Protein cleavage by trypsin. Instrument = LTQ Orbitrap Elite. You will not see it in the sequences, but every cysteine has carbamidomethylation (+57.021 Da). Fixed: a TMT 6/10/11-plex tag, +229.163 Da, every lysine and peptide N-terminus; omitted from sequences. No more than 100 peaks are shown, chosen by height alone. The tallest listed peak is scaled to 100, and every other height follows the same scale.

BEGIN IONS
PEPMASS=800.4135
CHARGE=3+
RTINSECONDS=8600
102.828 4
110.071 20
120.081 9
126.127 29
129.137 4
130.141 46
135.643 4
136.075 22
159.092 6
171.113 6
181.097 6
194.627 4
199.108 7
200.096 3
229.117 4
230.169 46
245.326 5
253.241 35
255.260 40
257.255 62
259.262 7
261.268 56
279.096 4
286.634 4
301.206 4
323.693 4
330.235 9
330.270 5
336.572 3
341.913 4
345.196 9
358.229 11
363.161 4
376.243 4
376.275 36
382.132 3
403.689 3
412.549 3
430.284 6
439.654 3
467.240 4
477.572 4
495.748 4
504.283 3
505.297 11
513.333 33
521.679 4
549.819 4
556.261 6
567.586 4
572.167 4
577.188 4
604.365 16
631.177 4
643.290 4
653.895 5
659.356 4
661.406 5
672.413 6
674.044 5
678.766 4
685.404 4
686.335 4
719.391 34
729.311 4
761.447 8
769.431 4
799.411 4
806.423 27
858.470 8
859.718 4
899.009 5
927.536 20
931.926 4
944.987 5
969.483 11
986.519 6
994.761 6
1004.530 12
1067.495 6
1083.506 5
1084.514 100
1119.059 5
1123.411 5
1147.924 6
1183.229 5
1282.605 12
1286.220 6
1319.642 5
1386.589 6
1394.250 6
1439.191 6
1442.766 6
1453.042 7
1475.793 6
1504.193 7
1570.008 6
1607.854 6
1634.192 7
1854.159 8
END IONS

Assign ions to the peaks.
imm(H) = 110.071; imm(F) = 120.081; reporter = 126.127; reporter = 129.137; reporter = 130.141; imm(Y) = 136.075; tag ion = 230.169; a1 = 330.235; b1 = 358.229; y1 = 376.275; b2 = 505.297; y2 = 513.333; b3 = 604.365; b4 = 719.391; y4 = 761.447; b5 = 806.423; y5-NH3 = 858.470; b6 = 969.483; y6-H2O = 986.519; y6 = 1004.530; b7-NH3 = 1067.495; b7 = 1084.514; b9 = 1282.605

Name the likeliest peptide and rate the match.
QFVDSYDPTIENTFHK (prob. 0.99)

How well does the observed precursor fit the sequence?
From the calculated m/z, 800.4143, an error of -1.0 ppm follows.

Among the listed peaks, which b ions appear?
b1, b2, b3, b4, b5, b6, b7 and b9.